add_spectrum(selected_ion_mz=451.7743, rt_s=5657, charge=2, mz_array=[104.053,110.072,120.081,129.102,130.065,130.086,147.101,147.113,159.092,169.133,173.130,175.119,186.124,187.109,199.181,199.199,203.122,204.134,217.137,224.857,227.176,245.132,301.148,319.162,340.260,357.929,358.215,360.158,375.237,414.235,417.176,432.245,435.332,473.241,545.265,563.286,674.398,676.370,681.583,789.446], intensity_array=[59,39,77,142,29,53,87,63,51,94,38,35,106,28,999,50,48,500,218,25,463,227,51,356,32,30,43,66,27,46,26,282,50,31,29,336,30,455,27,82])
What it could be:
1. LLIMLDGK - near certain, 99%
PTMs: none | Calculated mass: 901.5307 Da | Precursor error: +3.7 ppm | Matched intensity: 84% | Bonds covered: 6 of 7 | Measured neutral mass: 901.534 Da | Stretches of unproven order: none
Marked peaks: 147.113 (y1), 204.134 (y2), 319.162 (y3), 432.245 (y4), 563.286 (y5), 676.370 (y6), 227.176 (b2), 340.260 (b3), 129.102 (y1-H2O), 130.086 (y1-NH3), 186.124 (y2-H2O), 187.109 (y2-NH3), 301.148 (y3-H2O), 414.235 (y4-H2O), 199.181 (a2), 217.137 (int IM-CO), 245.132 (int IM), 358.215 (int LIM), 360.158 (int MLD), 473.241 (int IMLD), 104.053 (Imm-M)

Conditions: Taxonomy: Chlamydomonas reinhardtii. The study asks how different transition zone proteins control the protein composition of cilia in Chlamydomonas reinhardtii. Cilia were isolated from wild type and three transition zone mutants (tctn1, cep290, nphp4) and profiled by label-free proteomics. Experimental condition: strain: 21gr (CC-1690, mt+); genotype: wild type; material: cilia. Protease used: trypsin. Acquisition: HCD on Q Exactive HF.